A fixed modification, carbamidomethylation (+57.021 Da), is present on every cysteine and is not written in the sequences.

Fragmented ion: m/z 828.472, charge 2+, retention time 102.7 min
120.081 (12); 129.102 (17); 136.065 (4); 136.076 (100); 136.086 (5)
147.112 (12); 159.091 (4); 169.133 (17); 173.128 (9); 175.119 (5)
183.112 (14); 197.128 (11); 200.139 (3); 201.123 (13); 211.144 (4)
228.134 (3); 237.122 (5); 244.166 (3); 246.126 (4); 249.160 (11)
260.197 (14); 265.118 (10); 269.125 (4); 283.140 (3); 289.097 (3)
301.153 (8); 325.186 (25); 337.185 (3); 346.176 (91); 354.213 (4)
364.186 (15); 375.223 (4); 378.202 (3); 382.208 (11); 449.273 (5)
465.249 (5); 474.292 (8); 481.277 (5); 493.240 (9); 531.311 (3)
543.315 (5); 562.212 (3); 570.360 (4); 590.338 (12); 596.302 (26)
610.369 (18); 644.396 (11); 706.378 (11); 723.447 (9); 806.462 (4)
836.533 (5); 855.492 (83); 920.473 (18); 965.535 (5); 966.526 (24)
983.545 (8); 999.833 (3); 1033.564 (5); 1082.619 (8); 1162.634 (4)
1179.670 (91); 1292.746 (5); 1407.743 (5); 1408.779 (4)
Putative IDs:
1) VTYLPVQPNGIVDLK (confidence 0.99)
Modified residues: none | Elemental formula: C77H126N18O22 | Monoisotopic mass: 1654.9294 Da | Matched intensity: 78% | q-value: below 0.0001 | Protein match: cysteine desulfurase (MEDL_41806, A0A8S3T4Y5) | Neutral mass: 1654.929 Da | Residues the ladder does not order: V1-T2, P8-N9, G10-I11
What each peak is: {"129.102": "y1-H2O", "136.076": "imm Y", "147.112": "y1", "169.133": "internal PV-CO", "173.128": "a2", "183.112": "b2-H2O", "197.128": "internal PV", "200.139": "internal VQ-CO", "201.123": "b2", "211.144": "internal LP", "228.134": "internal VQ", "237.122": "internal TY-CO", "260.197": "y2", "265.118": "internal TY", "269.125": "internal PNG", "325.186": "internal PVQ", "346.176": "b3-H2O", "364.186": "b3", "375.223": "y3", "378.202": "internal TYL", "382.208": "internal PNGI", "474.292": "y4", "481.277": "internal PNGIV", "590.338": "y11^2", "596.302": "internal PNGIVD", "644.396": "y6", "855.492": "y8", "965.535": "y9-H2O", "966.526": "y9-NH3", "983.545": "y9", "1082.619": "y10", "1162.634": "y11-NH3", "1179.670": "y11", "1292.746": "y12"}

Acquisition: The sample originates from Mytilus edulis. Recorded for this sample: material: digestive gland mitochondria; extract: phosphoprotein enrichment; treatment: normoxic control. Proteins were subjected to digestion with trypsin. MS/MS acquired on Q Exactive.